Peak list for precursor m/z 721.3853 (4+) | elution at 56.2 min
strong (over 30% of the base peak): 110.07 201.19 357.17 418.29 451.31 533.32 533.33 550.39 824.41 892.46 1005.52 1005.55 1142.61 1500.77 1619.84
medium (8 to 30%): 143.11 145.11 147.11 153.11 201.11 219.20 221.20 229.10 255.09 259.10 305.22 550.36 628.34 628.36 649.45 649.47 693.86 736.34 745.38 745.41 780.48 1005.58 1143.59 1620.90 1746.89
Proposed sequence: (itraq8)-IDPDFIHLMGGFVPMQMVVK(itraq8)
Confidence: 99%
Monoisotopic mass: 2881.5518 Da; Cleavages seen: 15 of 19; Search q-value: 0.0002; From protein: Enoyl reductase (ER) domain-containing protein (Ahy_B10g103403, A0A444X3N3); Observed mass: 2881.512 Da
Fragment assignments: 451.31: y1, 550.39: y2, 649.45: y3, 780.48: y4, 418.29: b1, 533.32: b2, 745.41: b4, 892.46: b5, 1005.55: b6, 1142.61: b7, 628.36: b8++, 693.86: b9++, 1500.77: b11, 824.41: b12++, 1746.89: b13

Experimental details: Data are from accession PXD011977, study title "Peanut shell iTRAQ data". Origin (species): Arachis hypogaea. Sample details: run type: fraction series; material: shell; extract: high-pH reversed-phase peptide fraction; itraq channels: mixed treatment conditions. Peptides were generated by digestion with trypsin. Run on TripleTOF 5600.